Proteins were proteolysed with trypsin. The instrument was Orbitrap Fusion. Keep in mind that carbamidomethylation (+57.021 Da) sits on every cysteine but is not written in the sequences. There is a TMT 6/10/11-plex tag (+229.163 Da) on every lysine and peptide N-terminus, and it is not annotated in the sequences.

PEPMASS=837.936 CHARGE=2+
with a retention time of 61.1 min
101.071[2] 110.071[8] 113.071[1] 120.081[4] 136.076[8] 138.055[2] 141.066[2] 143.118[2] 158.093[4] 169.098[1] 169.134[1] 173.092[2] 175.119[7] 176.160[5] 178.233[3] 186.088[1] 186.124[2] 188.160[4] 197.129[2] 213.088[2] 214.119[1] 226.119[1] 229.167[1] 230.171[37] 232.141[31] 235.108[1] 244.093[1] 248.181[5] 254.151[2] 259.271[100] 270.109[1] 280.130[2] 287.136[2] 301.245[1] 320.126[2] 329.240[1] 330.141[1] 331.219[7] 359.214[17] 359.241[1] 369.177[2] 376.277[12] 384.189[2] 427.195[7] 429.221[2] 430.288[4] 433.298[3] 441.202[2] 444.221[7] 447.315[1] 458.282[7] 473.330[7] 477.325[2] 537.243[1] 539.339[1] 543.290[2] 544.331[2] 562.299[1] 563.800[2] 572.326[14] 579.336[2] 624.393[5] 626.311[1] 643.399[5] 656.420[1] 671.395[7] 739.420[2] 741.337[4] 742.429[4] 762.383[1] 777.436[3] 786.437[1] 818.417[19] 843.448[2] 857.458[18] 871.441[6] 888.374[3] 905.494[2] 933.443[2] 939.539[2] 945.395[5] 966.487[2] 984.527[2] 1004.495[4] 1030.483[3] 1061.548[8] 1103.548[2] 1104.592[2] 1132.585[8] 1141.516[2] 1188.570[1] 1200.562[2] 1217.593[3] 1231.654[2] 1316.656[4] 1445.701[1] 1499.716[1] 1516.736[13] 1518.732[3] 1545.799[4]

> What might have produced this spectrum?
EVNVADFGAVPDGR
ID confidence: 99%

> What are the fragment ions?
175.119 -> y1 +R; 232.141 -> y2 +G; 444.221 -> y4 +PD; 543.290 -> y5 +V; 818.417 -> y8 +FGA; 933.443 -> y9 +D; 1103.548 -> y11 +VA; 1217.593 -> y12 +N; 1316.656 -> y13 +V; 359.214 -> b1 +E; 458.282 -> b2 +V; 572.326 -> b3 +N; 671.395 -> b4 +V; 742.429 -> b5 +A; 857.458 -> b6 +D; 1061.548 -> b8 +FG; 1132.585 -> b9 +A; 1231.654 -> b10 +V; 158.093 -> y1-NH3; 330.141 -> y3-NH3; 427.195 -> y4-NH3; 1200.562 -> y12-NH3; 331.219 -> a1; 430.288 -> a2; 544.331 -> a3; 643.399 -> a4; 1104.592 -> a9; 270.109 -> int. PDG; 320.126 -> int. DFG; 369.177 -> int. VPDG; 120.081 -> Imm-F; 230.171 -> tag ion